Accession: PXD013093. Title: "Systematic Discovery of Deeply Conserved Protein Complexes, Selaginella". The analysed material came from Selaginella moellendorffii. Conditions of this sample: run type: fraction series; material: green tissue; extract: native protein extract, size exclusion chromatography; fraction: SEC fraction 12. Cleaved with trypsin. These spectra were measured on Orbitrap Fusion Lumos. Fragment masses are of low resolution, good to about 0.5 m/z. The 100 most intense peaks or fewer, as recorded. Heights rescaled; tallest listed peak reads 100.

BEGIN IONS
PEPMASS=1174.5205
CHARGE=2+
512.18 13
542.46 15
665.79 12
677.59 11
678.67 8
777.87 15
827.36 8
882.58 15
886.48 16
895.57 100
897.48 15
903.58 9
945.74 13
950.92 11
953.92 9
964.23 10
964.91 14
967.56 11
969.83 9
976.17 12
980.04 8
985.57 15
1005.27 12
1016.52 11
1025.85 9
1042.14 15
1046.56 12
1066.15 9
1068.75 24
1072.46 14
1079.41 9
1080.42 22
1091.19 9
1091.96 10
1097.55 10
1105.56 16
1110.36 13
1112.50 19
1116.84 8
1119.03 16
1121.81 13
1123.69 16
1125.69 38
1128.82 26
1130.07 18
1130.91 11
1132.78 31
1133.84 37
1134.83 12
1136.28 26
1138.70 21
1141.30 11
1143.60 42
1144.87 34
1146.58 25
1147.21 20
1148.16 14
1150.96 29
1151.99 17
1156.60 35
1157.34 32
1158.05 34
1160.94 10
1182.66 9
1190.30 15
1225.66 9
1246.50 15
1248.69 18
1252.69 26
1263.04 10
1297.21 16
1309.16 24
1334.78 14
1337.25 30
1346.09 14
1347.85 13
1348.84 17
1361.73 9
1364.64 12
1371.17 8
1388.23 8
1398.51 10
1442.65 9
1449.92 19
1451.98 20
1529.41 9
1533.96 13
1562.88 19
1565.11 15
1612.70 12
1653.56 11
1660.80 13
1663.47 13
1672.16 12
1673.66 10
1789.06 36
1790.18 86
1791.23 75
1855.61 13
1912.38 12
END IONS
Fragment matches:
1334.78  y12+
1562.88  y14+
1789.06  y16+
Assignment: SEDEVPELDDEQSVVEQGTDK, probability 0.90
PTMs: none | Molecular formula: C95H150N24O45 | Precursor mass error: +3.3 ppm | Matched intensity: 4% | Bonds covered: 3 of 20 | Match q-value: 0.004 | Observed mass: 2347.026 Da | Order not fixed by the main ion series: S1-V5, P6-E7, L8-D9, D10-K21